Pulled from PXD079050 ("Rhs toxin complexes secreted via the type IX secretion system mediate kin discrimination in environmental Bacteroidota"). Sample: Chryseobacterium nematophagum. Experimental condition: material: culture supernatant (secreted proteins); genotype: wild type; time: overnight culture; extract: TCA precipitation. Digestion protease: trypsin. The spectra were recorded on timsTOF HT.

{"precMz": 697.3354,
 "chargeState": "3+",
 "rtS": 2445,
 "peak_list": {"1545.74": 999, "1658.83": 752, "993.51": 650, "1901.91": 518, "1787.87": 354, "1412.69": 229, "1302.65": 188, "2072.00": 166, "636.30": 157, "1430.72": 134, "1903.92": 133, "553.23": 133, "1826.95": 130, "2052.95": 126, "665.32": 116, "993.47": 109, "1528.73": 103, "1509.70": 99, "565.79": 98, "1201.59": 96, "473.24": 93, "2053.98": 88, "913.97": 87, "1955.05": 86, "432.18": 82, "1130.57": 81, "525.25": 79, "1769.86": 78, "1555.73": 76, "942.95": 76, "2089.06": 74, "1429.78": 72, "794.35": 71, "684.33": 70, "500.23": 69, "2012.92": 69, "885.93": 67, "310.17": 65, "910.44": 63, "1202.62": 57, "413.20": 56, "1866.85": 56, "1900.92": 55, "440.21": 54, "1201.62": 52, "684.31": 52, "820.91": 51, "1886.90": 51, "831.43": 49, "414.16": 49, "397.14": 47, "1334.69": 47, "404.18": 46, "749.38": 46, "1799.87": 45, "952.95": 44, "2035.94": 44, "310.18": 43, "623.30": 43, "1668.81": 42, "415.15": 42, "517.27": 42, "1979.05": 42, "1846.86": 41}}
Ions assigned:
310.17  y2 +YK
473.24  y3 +Y
636.30  y4 +Y
749.38  y5 +I
993.51  y7 +PF
1130.57  y8 +H
565.79  y8^2+
1201.59  y9 +A
1302.65  y10 +T
1430.72  y11 +Q
1545.74  y12 +D
1658.83  y13 +I
1787.87  y14 +E
1901.91  y15 +N
432.18  b4
440.21  y6-17^2+
1412.69  y11-18
1528.73  y12-17
820.91  y13-18^2+
1769.86  y14-18
885.93  y14-17^2+
942.95  y15-17^2+
993.47  y16-17^2+
414.16  b4-18
415.15  b4-17
404.18  a4
Interpretation: STNEIDQTAHPFIYYYK - very high
Mods: none
Formula: C97H136N22O30
Monoisotopic mass: 2088.9793 Da
Precursor mass error: +2.4 ppm
Explained intensity: 66%
Bonds covered: 13 of 16
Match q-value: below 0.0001
Measured neutral mass: 2088.984 Da